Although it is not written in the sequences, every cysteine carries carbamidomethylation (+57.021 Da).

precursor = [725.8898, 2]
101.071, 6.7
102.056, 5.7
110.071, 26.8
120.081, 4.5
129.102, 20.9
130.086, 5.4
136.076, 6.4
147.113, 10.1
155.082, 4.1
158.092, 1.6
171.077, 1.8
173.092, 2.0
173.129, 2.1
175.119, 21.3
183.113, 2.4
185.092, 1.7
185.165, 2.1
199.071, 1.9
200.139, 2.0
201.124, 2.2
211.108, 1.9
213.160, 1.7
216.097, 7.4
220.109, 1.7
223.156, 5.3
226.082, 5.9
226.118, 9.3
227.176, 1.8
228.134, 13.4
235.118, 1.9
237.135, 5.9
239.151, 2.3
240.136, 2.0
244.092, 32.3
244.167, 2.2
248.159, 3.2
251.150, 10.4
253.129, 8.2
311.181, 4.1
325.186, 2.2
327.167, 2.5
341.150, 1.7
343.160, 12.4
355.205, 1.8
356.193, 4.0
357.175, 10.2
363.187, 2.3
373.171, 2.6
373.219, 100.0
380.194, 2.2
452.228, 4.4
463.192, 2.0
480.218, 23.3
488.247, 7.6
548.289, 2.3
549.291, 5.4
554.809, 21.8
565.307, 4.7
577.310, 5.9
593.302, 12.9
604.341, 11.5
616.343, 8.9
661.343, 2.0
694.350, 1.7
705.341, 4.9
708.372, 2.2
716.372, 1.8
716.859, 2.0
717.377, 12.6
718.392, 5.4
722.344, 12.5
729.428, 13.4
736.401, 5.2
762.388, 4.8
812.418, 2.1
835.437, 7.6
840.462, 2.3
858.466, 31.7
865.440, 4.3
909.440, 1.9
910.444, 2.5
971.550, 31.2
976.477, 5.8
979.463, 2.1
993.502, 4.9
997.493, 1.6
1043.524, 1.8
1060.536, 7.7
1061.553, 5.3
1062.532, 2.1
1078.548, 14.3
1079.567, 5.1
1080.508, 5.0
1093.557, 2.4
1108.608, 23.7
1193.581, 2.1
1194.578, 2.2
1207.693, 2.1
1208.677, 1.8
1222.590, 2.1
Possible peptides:
* NEVHLEIKDPTR - 99%
Calculated monoisotopic mass: 1449.7576 Da; Cleavages seen: 9 of 11; Organism: Mus musculus; Neutral mass: 1449.765 Da
Identified fragments:
- 175.119: y1
- 373.219: y3
- 488.247: y4
- 616.343: y5
- 729.428: y6
- 858.466: y7
- 971.550: y8
- 1108.608: y9
- 554.809: y9 2+
- 604.341: y10 2+
- 244.092: b2
- 343.160: b3
- 480.218: b4
- 593.302: b5
- 722.344: b6
- 835.437: b7
- 1078.548: b9
- 158.092: y1-NH3
- 355.205: y3-H2O
- 356.193: y3-NH3
- 840.462: y7-H2O
- 226.082: b2-H2O
- 463.192: b4-NH3
- 1060.536: b9-H2O
- 216.097: a2
- 565.307: a5
- 694.350: a6
- 717.377: precursor-NH3 2+
- 223.156: int. HL-CO
- 237.135: int. VH
- 251.150: int. HL
- 380.194: int. HLE
- 102.056: immonium E
- 110.071: immonium H

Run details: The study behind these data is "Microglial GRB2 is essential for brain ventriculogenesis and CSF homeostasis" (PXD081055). Sampled organism(s): Mus musculus. The sample: material: whole brain; genotype: wild type (Grb2 fl/fl control). The proteins underwent trypsin digestion. MS instrument: Q Exactive Plus | fragmentation: HCD.